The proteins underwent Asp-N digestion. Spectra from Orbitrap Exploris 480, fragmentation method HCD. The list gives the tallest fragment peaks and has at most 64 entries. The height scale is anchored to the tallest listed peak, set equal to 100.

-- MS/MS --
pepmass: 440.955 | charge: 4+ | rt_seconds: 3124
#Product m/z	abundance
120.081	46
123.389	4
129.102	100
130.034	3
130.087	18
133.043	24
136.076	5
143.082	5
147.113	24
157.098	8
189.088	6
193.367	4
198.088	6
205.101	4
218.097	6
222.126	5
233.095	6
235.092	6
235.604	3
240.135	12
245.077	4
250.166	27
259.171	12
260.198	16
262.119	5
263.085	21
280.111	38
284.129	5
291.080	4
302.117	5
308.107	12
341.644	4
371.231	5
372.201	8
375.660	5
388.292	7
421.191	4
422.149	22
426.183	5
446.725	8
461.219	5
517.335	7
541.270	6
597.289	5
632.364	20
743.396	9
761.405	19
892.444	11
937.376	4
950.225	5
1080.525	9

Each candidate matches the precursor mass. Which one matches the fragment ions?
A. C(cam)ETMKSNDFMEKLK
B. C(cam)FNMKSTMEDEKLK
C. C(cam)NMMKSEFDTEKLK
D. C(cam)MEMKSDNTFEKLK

Result: B, C(cam)FNMKSTMEDEKLK. Series b and y, matched ions: 5 for A, 12 for B, 5 for C and 6 for D.

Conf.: high, 99%
Interpreted peaks: 120.081 imm. F, 129.102 y(1)-H2O+, 130.087 y(1)-NH3+, 133.043 a(1)+, 147.113 y(1)+, 189.088 internal ST, 205.101 internal TM-CO, 233.095 internal TM, 245.077 internal ED, 250.166 y(4)-H2O++, 259.171 y(4)++, 260.198 y(2)+, 262.119 internal FN, 280.111 a(2)+, 308.107 b(2)+, 371.231 internal EKL, 372.201 y(6)-H2O++, 375.660 b(6)-H2O++, 388.292 y(3)+, 422.149 b(3)+, 426.183 b(7)-H2O++, 446.725 y(7)++, 461.219 internal NMKS, 517.335 y(4)+, 632.364 y(5)+, 743.396 y(6)-H2O+, 761.405 y(6)+, 892.444 y(7)+, 1080.525 y(9)+